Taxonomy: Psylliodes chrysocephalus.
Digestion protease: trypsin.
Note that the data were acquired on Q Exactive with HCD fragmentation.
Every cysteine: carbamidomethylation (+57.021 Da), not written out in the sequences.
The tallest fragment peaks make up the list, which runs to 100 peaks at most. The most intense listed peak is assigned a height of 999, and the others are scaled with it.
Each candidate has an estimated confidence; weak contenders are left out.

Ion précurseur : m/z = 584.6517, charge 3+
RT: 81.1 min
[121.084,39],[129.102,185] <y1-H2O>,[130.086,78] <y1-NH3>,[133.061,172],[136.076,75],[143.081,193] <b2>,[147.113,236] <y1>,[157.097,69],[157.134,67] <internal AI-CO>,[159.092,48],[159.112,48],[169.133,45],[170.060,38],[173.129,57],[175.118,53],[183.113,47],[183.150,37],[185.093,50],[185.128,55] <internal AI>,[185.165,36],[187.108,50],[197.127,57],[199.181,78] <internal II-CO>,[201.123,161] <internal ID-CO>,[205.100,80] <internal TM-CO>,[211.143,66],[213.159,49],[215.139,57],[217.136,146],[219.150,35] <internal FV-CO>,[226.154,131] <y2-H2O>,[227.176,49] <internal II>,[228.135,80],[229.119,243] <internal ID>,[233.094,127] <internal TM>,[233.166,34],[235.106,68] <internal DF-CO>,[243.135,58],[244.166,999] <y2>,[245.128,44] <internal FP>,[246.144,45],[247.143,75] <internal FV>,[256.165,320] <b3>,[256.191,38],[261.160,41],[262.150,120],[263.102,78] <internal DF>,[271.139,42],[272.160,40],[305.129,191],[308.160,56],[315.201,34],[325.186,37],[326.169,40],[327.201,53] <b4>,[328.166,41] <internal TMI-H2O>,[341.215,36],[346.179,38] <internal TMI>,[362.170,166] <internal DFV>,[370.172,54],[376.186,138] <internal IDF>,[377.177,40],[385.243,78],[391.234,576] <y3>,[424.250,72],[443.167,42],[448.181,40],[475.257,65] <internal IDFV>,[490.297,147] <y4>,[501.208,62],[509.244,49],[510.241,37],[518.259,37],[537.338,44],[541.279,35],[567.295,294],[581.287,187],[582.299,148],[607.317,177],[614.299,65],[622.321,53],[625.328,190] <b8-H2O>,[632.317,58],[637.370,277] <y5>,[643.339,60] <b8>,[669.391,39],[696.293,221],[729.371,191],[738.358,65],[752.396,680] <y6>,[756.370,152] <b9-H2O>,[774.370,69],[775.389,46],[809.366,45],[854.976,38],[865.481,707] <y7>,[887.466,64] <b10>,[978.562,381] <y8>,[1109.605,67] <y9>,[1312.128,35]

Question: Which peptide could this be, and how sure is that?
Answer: AAIAGGTTMIIDFVFPK, probability 99%

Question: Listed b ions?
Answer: b2, b3, b4, b8 and b10.

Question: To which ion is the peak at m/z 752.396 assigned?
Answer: The ion at m/z 752.396 is y6, corresponding to the last 6 residues (DFVFPK), charge 1+.